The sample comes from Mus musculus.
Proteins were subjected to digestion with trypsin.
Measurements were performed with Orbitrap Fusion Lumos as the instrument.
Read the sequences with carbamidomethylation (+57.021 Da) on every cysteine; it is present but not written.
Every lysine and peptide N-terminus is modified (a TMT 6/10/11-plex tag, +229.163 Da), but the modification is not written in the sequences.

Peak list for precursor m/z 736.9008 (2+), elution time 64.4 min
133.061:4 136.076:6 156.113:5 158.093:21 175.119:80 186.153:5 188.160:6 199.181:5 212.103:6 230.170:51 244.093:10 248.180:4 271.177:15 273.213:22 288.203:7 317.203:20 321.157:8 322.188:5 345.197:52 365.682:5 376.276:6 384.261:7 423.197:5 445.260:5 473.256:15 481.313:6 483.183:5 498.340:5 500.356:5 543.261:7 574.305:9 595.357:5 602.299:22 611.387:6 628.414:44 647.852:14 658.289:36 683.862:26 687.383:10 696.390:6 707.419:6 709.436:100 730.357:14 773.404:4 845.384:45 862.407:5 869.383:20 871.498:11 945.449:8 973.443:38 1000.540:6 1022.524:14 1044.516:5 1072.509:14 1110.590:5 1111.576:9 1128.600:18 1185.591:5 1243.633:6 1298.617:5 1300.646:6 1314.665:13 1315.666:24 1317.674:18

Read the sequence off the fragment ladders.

The neutral mass calculated from the precursor m/z 736.9008 and charge 2+ is 1471.787 Da.

y ladder, read from the C-terminal end, beginning with water plus a proton (19.018):
y1 175.119: +156.101 = R
y2 288.203: +113.084 = L/I
y4 500.356: +212.153 = possibly L/I + V
y5 628.414: +128.058 = Q
y7 871.498: +243.084 = possibly D + Q, or E + N, or G + W
y8 1000.540: +129.042 = E
y9 1128.600: +128.060 = Q
From the last y ion to the whole peptide (MH+): 344.19 = D with the terminal +229.16

b ions read from the N-terminal end; the starting point is a proton (1.007):
b1 345.197: +344.190 = D with the terminal +229.16
b2 473.256: +128.059 = Q
b3 602.299: +129.043 = E
b4 730.357: +128.058 = Q
b5 845.384: +115.027 = D
b6 973.443: +128.059 = Q
b7 1072.509: +99.066 = V
b8 1185.591: +113.082 = L/I
Last b -> MH+ - H2O (whole peptide): 269.19 = possibly L/I + R

So the match is DQEQDQVLLR, and its mass works out to 1471.783 Da. The steps do not tell L from I, so the letters chosen there are not shown by the ladders.

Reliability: confident, 99%
Matched peaks: 175.119: y1+ | 288.203: y2+ | 500.356: y4+ | 628.414: y5+ | 871.498: y7+ | 1000.540: y8+ | 1128.600: y9+ | 345.197: b1+ | 473.256: b2+ | 602.299: b3+ | 730.357: b4+ | 845.384: b5+ | 973.443: b6+ | 1072.509: b7+ | 1185.591: b8+ | 158.093: y1-NH3+ | 271.177: y2-NH3+ | 384.261: y3-NH3+ | 611.387: y5-NH3+ | 1110.590: y9-H2O+ | 1111.576: y9-NH3+ | 317.203: a1+ | 445.260: a2+ | 574.305: a3+ | 945.449: a6+ | 1044.516: a7+ | 244.093: internal-QD | 230.170: intact tag